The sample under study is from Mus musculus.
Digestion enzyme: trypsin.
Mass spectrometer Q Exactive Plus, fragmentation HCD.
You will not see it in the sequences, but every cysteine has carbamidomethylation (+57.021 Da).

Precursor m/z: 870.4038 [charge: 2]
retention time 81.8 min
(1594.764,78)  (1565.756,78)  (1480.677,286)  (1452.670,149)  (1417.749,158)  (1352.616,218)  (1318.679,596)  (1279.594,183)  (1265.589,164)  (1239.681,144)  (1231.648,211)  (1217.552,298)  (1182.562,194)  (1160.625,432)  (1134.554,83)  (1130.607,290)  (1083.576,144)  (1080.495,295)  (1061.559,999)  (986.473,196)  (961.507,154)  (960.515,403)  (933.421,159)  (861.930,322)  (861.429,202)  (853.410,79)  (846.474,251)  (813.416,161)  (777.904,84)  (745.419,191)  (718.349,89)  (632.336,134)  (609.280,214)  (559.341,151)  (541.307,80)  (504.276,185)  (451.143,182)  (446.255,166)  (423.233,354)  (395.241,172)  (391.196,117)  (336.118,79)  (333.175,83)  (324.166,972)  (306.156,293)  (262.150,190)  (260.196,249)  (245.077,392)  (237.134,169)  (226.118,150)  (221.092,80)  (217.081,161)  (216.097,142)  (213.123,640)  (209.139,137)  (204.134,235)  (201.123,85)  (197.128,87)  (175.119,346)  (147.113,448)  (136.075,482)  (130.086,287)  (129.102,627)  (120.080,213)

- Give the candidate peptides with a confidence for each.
  YGDDEVTNTLQLESR
Est. probability: 0.99
Also possible: nothing close

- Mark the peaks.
  m/z 136.075: immonium Y
m/z 175.119: y(1)
m/z 221.092: b(2)
m/z 262.150: y(2)
m/z 336.118: b(3)
m/z 391.196: y(3)
m/z 451.143: b(4)
m/z 504.276: y(4)
m/z 632.336: y(5)
m/z 745.419: y(6)
m/z 846.474: y(7)
m/z 960.515: y(8)
m/z 1061.559: y(9)
m/z 1160.625: y(10)